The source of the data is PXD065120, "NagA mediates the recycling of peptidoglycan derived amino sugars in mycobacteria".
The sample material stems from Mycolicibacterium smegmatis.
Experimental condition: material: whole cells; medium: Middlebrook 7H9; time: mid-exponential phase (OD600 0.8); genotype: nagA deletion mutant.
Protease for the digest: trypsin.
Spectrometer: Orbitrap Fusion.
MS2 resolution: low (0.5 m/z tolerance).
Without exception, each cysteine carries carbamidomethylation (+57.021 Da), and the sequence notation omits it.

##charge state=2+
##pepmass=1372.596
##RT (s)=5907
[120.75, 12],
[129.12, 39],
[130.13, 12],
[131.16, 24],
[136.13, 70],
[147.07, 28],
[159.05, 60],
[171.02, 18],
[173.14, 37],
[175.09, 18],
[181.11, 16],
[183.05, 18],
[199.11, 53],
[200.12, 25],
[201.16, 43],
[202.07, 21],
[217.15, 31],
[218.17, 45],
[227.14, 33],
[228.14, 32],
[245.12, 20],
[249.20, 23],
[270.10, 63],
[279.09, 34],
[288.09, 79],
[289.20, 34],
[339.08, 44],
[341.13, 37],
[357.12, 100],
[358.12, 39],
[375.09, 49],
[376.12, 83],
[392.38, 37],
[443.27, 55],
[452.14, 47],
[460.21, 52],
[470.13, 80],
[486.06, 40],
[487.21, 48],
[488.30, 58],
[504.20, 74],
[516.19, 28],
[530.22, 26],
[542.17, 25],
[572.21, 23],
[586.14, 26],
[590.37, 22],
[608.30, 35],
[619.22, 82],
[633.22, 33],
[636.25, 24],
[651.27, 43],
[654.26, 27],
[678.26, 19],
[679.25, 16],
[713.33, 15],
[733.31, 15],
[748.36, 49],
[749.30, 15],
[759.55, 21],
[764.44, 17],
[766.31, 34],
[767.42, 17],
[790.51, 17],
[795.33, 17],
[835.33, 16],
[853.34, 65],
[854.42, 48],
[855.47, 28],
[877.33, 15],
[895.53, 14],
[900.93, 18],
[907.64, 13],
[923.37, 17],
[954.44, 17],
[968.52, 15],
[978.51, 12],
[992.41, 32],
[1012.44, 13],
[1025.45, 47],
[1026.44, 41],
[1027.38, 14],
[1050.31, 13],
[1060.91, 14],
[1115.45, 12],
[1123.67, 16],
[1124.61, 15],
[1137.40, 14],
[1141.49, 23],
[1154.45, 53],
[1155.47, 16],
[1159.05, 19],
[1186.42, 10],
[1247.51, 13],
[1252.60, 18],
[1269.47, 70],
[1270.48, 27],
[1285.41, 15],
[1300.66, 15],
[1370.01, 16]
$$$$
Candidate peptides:
1) SAESLYDFNLATYDEGDSFDQSAAK [0.99]
Mods: none
Chemical formula: C119H170N28O47
Theoretical neutral mass: 2743.1773 Da
Share of listed intensity explained: 47%
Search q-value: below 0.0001
Protein match: Argininosuccinate synthase (argG, A0QYS6)
Residues: 355-379
Neutral mass: 2743.177 Da
Peak annotations: 357.12 is b4-H2O, 376.12 is y4, 619.22 is y6, 470.13 is b5-H2O, 288.09 is b3, 504.20 is y5, 136.13 is imm(Y), 1269.47 is y12, 853.34 is y8, 270.10 is b3-H2O, 159.05 is b2, 488.30 is b5, 1154.45 is y11, 460.21 is a5, 375.09 is b4, 748.36 is b7-H2O or y7-H2O, 1025.45 is y10, 218.17 is y2, 651.27 is b6, 129.12 is y1-H2O, 766.31 is y7 or b7, 633.22 is b6-H2O, 147.07 is y1, 1270.48 is y12 M+1, 131.16 is a2, 1155.47 is y11 M+1, 835.33 is y8-H2O, 968.52 is y9, 1137.40 is y11-NH3, 1027.38 is b9